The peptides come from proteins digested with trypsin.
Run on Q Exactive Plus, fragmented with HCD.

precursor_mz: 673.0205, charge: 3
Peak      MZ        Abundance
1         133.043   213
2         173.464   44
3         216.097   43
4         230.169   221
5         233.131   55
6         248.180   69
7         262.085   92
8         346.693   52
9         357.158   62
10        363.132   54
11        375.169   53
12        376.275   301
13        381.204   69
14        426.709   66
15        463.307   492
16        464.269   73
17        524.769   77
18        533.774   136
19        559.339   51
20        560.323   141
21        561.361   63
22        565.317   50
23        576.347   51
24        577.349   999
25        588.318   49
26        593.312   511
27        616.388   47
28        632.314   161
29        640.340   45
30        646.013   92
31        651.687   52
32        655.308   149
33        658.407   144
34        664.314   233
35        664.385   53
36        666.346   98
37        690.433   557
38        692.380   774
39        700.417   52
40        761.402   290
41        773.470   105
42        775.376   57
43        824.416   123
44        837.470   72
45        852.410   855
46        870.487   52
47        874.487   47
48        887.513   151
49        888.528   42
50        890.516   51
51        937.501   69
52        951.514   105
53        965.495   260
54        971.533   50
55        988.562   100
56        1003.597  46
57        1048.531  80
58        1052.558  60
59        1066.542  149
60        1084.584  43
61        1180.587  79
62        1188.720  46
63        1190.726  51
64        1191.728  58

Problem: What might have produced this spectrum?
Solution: {"(tmt)-SFEVC(cam)ITNM(ox)LNSK(tmt)": "99%"}

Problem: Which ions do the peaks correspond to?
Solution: Imm-C(cam) = 133.043 | internal TN = 216.097 | tag ion = 230.169 | internal NM(ox) = 262.085 | internal C(cam)IT-H2O = 357.158 | internal TNM(ox) = 363.132 | internal C(cam)IT = 375.169 | y1 = 376.275 | y2 = 463.307 | b2 = 464.269 | y3-H2O = 559.339 | y3-NH3 = 560.323 | a3 = 565.317 | y3 = 577.349 | b3 = 593.312 | p-CH4SO+++ = 651.687 | a4 = 664.385 | y4 = 690.433 | b4 = 692.380 | y5-CH4SO = 773.470 | a5 = 824.416 | y5 = 837.470 | b5 = 852.410 | y6-CH4SO = 887.513 | a6 = 937.501 | y6 = 951.514 | b6 = 965.495 | y7-CH4SO = 988.562 | b7-H2O = 1048.531 | y7 = 1052.558 | b7 = 1066.542 | b8 = 1180.587

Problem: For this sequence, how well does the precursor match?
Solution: m/z (calc) = 673.0215; error = -1.4 ppm.

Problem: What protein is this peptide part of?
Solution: SH3b domain-containing protein (CTHT_0004310, G0RZV2, Chaetomium thermophilum), residues 167 to 179.